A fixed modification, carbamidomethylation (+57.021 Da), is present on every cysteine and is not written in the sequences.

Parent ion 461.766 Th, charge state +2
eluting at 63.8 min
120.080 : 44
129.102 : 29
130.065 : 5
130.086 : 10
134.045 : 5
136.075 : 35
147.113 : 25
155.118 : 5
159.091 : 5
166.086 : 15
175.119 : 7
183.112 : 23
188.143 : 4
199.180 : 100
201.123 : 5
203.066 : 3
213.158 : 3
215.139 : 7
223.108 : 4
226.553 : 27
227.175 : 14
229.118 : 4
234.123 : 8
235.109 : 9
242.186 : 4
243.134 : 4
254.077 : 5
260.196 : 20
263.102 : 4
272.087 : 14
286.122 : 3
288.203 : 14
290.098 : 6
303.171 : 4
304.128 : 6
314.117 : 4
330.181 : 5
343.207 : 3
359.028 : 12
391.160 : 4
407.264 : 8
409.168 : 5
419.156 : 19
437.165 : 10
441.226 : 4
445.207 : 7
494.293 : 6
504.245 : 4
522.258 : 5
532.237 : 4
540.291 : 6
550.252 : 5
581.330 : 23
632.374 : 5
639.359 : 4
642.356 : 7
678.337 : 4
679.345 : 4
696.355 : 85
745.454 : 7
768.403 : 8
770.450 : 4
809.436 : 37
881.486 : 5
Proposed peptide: LLDSSFLK [tentative, 50%] or LLDSSFIK [tentative, 50%]
I/L variants: identical fragment masses.
Peaks accounted for, assuming the first: y1 at 147.11; y2 at 260.20; y3 at 407.26; y4 at 494.29; y5 at 581.33; y6 at 696.36; y7 at 809.44; b2 at 227.18; y1-H2O at 129.10; y1-NH3 at 130.09; y2-H2O at 242.19; a2 at 199.18; internal LD-CO at 201.12; internal DS at 203.07; internal LD at 229.12; internal SF at 235.11; internal DSS-H2O at 272.09; internal DSS at 290.10; internal DSSF at 437.17; imm. F at 120.08

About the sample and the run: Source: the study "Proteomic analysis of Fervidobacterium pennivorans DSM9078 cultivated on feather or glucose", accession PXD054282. This one is from Fervidobacterium pennivorans DSM 9078. Recorded for this sample: strain: DSM 9078; genome: CP003260. Protein cleavage by trypsin. Instrument for these spectra: Orbitrap Exploris 480.